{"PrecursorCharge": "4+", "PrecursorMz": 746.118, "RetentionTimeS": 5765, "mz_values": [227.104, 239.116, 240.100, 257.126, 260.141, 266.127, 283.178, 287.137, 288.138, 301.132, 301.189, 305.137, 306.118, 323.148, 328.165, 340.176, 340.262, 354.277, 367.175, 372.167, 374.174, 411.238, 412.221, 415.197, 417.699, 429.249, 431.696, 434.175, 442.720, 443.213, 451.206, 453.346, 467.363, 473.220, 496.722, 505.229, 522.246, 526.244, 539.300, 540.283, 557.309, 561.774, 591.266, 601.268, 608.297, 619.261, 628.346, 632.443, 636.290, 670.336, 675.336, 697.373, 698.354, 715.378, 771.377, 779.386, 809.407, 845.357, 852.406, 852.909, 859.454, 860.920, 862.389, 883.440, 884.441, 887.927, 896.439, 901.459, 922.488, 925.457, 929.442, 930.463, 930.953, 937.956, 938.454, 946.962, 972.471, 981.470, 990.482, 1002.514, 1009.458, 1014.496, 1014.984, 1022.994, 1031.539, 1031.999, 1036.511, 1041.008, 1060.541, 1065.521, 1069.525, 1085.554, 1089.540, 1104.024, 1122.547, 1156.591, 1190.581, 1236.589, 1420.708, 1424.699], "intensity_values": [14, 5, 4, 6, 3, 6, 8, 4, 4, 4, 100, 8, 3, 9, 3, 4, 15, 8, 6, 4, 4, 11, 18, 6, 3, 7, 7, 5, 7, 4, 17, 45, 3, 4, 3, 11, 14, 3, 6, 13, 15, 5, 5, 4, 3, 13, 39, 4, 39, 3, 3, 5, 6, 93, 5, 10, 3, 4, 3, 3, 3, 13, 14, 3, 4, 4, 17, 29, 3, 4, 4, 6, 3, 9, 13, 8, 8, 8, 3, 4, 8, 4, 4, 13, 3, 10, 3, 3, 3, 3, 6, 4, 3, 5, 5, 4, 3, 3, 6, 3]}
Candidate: ANHQANPEFLNLAHYATSTWSAQQPGK
Chance of being right: 0.99
Modifications: none | Chemical formula: C132H193N39O41 | Cleavages seen: 22 of 26 | Observed mass: 2980.443 Da | Order not fixed by the main ion series: A1-H3, P25-K27
Matched peaks: 227.104 (int(PE)), 257.126 (int(QQ)), 260.141 (int(TW-CO)), 266.127 (int(HQ)), 283.178 (y3-H2O), 287.137 (int(SAQ)), 288.138 (int(TW)), 301.132 (int(HY)), 301.189 (y3), 305.137 (b3-H2O), 306.118 (b3-NH3), 323.148 (b3), 328.165 (int(AQQ)), 367.175 (b7++), 372.167 (int(AHY)), 374.174 (int(PEF)), 411.238 (y4-H2O), 412.221 (y4-NH3), 415.197 (int(SAQQ)), 429.249 (y4), 431.696 (b8++), 442.720 (y8-NH3++), 451.206 (b4), 473.220 (int(HYAT)), 496.722 (b9-NH3++), 505.229 (b9++), 522.246 (b5), 540.283 (y5-NH3), 557.309 (y5), 561.774 (b10++), 608.297 (a6), 619.261 (b6-NH3), 628.346 (y6), 636.290 (b6), 675.336 (b12++), 697.373 (y7-H2O), 698.354 (y7-NH3), 715.378 (y7), 779.386 (b14++), 845.357 (b8-NH3), 852.406 (b15-NH3++), 852.909 (b15-NH3++ 13C), 860.920 (b15++), 862.389 (b8), 884.441 (y8-NH3), 887.927 (b16-NH3++), 896.439 (b16++), 901.459 (y8), 930.463 (y17++), 937.956 (b17-H2O++), 938.454 (b17-NH3++), 946.962 (b17++), 981.470 (b18-H2O++), 990.482 (b18++), 1002.514 (y9), 1009.458 (b9), 1031.999 (b19-H2O++), 1041.008 (b19++), 1060.541 (y19++), 1089.540 (y10), 1122.547 (b10), 1190.581 (y11), 1236.589 (b11), 1420.708 (b13), 1424.699 (y13)

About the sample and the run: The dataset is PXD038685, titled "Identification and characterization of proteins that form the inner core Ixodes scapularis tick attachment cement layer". The study covers Ixodes scapularis and Oryctolagus cuniculus. Recorded for this sample: extract: urea protein extract, trypsin digest. Cleaved with trypsin. Spectrometer: Q Exactive HF.